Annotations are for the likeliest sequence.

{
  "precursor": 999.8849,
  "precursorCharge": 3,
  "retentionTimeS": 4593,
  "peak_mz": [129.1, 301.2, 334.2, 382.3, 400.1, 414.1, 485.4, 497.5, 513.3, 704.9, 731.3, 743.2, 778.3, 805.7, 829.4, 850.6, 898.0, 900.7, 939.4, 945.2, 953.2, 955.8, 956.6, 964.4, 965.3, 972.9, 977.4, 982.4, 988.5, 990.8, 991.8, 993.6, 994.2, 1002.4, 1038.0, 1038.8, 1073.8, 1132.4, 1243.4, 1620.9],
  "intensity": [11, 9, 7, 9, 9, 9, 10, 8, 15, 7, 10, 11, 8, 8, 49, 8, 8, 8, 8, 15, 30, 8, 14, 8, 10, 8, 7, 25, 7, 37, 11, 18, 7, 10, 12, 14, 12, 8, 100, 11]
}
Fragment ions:
- y6, 743.2
- y15, 1620.9
- y18(2+) +GVQ, 953.2
- y19(2+) +V, 1002.4
- y20(2+) +A, 1038.0
- y21(2+) +A, 1073.8
- y24(2+) +PQN, 1243.4
- y24(3+), 829.4
- b4, 414.1
- b5 +V, 513.3
- y19-18(2+), 993.6
- b10-17, 977.4
Match: ISVNVPQNAAVGVQPGIAAQIKVPQMPDR - fairly high
Modifications: none
Elemental formula: C131H221N39O39S
Calculated monoisotopic mass: 2996.6230 Da
Explained intensity: 49%
Cleavages seen: 8 of 28
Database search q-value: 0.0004
Protein: Efflux RND transporter periplasmic adaptor subunit (KEC54_21755, A0AAX3WEU9)
Organism: Methylorubrum extorquens
Observed mass: 2996.633 Da
Order not fixed by the main ion series: I1-N4, P6-N8, G12-Q14, P15-V23, P24-R29

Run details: Source species: Methylorubrum extorquens PA1. Sample conditions: strain: PA1; material: bacterial cells; setting: in planta (Arabidopsis thaliana phyllosphere). The proteins were cleaved with trypsin. The spectra come from Orbitrap Fusion, and fragmentation was by HCD. Low-resolution MS/MS; allow 0.5 m/z on fragment masses.